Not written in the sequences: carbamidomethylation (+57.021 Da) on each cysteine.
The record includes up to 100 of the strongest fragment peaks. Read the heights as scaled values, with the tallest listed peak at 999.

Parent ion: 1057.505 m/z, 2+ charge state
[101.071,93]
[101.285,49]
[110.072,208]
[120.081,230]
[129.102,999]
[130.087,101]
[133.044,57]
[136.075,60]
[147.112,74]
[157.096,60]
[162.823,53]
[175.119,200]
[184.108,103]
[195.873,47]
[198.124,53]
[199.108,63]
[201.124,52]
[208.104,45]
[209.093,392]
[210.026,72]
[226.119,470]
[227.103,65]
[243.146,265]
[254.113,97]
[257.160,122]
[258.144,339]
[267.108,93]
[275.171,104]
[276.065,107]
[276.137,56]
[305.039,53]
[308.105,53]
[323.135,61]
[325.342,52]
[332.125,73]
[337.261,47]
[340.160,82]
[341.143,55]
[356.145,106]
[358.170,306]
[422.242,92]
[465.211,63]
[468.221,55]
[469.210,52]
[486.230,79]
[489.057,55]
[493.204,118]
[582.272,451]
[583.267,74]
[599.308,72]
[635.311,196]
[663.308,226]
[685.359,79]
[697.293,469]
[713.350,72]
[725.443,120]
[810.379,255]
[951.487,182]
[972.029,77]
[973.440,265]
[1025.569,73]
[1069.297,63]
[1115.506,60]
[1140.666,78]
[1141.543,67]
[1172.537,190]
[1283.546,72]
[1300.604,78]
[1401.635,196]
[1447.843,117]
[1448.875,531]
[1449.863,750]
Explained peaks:
mz,ion
101.071,imm. Q
120.081,imm. F
129.102,y1-H2O
130.087,y1-NH3
133.044,imm. C(cam)
136.075,imm. Y
147.112,y1
226.119,b2-NH3
243.146,b2
257.160,y2-H2O
258.144,y2-NH3
275.171,y2
276.065,internal DC
308.105,internal CF
340.160,b3-H2O
341.143,b3-NH3
358.170,b3
422.242,y3
468.221,b4-H2O
469.210,b4-NH3
486.230,b4
582.272,y4
685.359,a7
697.293,y5
713.350,b7
810.379,y6
973.440,y7
1141.543,b11
1172.537,y9
1300.604,y10
1401.635,y11
Top candidate: NKDQGGLTQAQYIDCFQK 0.99
PTMs: only the fixed ones
Molecular formula: C90H140N26O31S
Theoretical neutral mass: 2112.9899 Da
Bonds covered: 13 of 17
From protein: Epidermal growth factor receptor kinase substrate 8-like protein 3 (EPS8L3, Q8TE67)

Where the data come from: Organism: Homo sapiens. Recorded for this sample: material: colon tissue; method: LC-MS/MS, Q Exactive HF. Proteins were digested with trypsin. Fragmented using HCD.